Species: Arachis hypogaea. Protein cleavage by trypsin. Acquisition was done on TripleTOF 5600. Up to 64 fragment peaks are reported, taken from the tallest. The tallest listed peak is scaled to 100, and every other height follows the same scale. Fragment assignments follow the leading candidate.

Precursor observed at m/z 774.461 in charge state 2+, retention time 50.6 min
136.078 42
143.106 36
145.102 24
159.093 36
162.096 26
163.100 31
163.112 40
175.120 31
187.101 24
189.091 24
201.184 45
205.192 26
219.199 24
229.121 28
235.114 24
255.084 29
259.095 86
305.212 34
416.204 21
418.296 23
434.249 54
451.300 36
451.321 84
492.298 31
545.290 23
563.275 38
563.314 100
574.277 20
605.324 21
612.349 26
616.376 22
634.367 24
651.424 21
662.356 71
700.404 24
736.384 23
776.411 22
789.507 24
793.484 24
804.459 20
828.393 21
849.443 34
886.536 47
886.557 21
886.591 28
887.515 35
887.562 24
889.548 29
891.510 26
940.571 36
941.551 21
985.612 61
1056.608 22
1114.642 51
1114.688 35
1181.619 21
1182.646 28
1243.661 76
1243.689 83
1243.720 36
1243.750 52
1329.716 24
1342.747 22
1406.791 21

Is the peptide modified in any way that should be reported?
Yes, record an iTRAQ 8-plex tag on the N-terminus.

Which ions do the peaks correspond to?
y1+ +R	175.120
y4+ +FIG	492.298
y7+ +ILA	789.507
y8+ +P	886.557
y9+ +V	985.612
y10+ +E	1114.642
b1+ +(+304.21)-E	434.249
b3+ +EV	662.356
b7+	1056.608
b2-H2O+	545.290
a3+	634.367
whole tag	305.212
y8+ isotope	887.562

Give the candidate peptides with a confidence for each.
(+304.21)-EEVPILAFIGR (99%)

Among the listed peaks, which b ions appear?
b1, b3 and b7.

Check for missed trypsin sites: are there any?
No missed cleavages.

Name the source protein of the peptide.
starch synthase (Ahy_B10g105501, A0A444X849), residues 574 to 584 (other genes whose proteins hold it: 1).